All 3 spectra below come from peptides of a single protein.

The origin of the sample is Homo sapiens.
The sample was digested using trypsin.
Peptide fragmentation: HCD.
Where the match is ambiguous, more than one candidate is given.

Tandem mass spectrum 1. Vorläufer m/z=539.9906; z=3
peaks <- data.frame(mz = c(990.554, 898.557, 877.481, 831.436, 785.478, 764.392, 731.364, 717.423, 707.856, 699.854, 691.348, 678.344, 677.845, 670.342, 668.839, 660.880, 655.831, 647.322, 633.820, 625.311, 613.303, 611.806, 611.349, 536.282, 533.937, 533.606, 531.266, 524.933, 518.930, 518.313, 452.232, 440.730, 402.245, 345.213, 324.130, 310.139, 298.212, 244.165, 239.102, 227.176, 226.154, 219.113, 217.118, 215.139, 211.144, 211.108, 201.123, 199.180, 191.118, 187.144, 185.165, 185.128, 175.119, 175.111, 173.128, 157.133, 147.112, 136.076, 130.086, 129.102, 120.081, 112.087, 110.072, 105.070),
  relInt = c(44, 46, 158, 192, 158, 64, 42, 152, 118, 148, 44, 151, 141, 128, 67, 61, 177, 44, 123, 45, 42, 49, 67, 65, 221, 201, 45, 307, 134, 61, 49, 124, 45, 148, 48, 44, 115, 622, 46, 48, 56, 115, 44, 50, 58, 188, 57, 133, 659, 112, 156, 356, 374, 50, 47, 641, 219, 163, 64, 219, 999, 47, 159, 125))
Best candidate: ALLVGEHLN[+0.9840]IIVTPK - secure, 99%
Fragment ions: 110.072 -> Imm-H; 129.102 -> y1-18; 130.086 -> y1-17; 147.112 -> y1; 157.133 -> a2; 185.128 -> b2; 226.154 -> y2-18; 244.165 -> y2; 298.212 -> b3; 324.130 -> GEH internal; 345.213 -> y3; 518.313 -> y9^2+; 611.349 -> y11^2+; 660.880 -> y12^2+; 717.423 -> y13^2+; 785.478 -> y7; 898.557 -> y8

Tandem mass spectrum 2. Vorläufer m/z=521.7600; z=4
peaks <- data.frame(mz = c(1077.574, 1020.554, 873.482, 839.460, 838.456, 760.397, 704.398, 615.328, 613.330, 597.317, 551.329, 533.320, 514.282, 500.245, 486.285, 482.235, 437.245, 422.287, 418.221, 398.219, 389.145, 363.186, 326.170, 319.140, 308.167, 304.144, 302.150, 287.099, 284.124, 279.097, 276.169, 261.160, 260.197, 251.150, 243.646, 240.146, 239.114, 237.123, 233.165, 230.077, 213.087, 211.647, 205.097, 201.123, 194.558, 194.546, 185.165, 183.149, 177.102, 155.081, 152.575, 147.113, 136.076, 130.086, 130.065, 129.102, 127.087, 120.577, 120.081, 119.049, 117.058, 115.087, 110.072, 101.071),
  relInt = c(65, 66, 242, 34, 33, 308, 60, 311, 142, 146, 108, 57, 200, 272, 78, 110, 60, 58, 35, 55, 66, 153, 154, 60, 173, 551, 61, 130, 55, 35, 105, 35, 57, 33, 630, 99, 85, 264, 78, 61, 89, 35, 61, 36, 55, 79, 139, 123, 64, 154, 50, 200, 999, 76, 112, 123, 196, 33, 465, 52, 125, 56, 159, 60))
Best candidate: RM[+15.9949]PITYDNGFLFIHTDK - secure, 99%
Fragment ions: 110.072 -> Imm-H; 120.081 -> Imm-F; 129.102 -> y1-18; 130.086 -> y1-17; 136.076 -> Imm-Y; 147.113 -> y1; 152.575 -> b2^2+; 177.102 -> GF-28 internal; 205.097 -> GF internal; 230.077 -> DN internal; 233.165 -> FL-28 internal; 239.114 -> HT internal; 240.146 -> b2-64; 251.150 -> IH internal; 261.160 -> FL internal; 279.097 -> YD internal; 287.099 -> DNG internal; 304.144 -> b2; 308.167 -> b5^2+; 319.140 -> NGF internal; 363.186 -> y3; 398.219 -> FIH internal; 437.245 -> y7^2+; 482.235 -> y4-18; 486.285 -> a4; 500.245 -> y4; 514.282 -> b4; 551.329 -> b5-64; 597.317 -> b5-18; 613.330 -> y5; 615.328 -> b5; 760.397 -> y6; 873.482 -> y7; 1020.554 -> y8; 1077.574 -> y9

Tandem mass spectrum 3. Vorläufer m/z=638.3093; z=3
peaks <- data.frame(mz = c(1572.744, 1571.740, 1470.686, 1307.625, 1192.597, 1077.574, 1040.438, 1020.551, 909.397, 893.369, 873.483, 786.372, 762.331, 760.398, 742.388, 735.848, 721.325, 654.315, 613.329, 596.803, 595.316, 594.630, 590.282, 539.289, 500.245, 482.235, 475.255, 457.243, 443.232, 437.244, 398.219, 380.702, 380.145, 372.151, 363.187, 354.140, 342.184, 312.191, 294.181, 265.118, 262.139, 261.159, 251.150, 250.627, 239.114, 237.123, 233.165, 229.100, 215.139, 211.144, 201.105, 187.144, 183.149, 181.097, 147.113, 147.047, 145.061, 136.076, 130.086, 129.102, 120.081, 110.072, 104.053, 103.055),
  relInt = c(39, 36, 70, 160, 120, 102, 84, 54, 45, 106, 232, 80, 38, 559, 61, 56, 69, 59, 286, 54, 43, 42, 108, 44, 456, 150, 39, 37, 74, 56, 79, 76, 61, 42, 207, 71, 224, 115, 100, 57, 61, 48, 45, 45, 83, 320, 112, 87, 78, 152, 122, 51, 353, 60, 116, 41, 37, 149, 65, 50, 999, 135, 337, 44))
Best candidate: MPITYDN[+0.9840]GFLFIHTDK - secure, 99%
Fragment ions: 104.053 -> Imm-M; 110.072 -> Imm-H; 120.081 -> Imm-F; 129.102 -> y1-18; 130.086 -> y1-17; 136.076 -> Imm-Y; 147.113 -> y1; 183.149 -> PI-28 internal; 187.144 -> IT-28 internal; 201.105 -> a2; 211.144 -> PI internal; 215.139 -> IT internal; 229.100 -> b2; 233.165 -> FL-28 internal; 237.123 -> TY-28 internal; 239.114 -> HT internal; 250.627 -> y4^2+; 251.150 -> IH internal; 261.159 -> FL internal; 262.139 -> y2; 265.118 -> TY internal; 294.181 -> PIT-18 internal; 312.191 -> PIT internal; 342.184 -> b3; 354.140 -> HTD internal; 363.187 -> y3; 380.145 -> TYD internal; 380.702 -> y6^2+; 398.219 -> FIH internal; 437.244 -> y7^2+; 443.232 -> b4; 475.255 -> PITY internal; 482.235 -> y4-18; 500.245 -> y4; 539.289 -> y9^2+; 590.282 -> PITYD internal; 594.630 -> y15^3+; 595.316 -> y5-18; 596.803 -> y10^2+; 613.329 -> y5; 654.315 -> y11^2+; 721.325 -> b6; 735.848 -> y12^2+; 742.388 -> y6-18; 760.398 -> y6; 786.372 -> y13^2+; 873.483 -> y7; 893.369 -> b8; 1020.551 -> y8; 1040.438 -> b9; 1077.574 -> y9; 1192.597 -> y10; 1307.625 -> y11; 1470.686 -> y12; 1571.740 -> y13; 1572.744 -> y13 13C

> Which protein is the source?
Complement C5 (C5, P01031).